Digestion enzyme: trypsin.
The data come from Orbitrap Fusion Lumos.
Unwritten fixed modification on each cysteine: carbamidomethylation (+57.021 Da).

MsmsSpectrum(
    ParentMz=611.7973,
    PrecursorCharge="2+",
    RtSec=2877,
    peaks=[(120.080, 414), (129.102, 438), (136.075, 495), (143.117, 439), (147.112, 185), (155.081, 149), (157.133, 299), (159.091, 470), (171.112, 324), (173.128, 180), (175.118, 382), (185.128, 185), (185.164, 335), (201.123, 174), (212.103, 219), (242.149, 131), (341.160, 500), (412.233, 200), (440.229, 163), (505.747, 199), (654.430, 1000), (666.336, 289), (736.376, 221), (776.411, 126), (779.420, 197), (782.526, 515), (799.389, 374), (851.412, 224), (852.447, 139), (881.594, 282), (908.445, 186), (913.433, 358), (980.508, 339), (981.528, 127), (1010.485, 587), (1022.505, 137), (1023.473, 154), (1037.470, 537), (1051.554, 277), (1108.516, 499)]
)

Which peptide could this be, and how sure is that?
AENELGTWFR
Chance of being right: 95%

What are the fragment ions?
159.09 -> imm W | 120.08 -> imm F | 175.12 -> y1 | 666.34 -> y5 | 779.42 -> y6 | 1022.51 -> y8

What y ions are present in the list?
y1, y5, y6 and y8.

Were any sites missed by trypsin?
Missed sites: 0.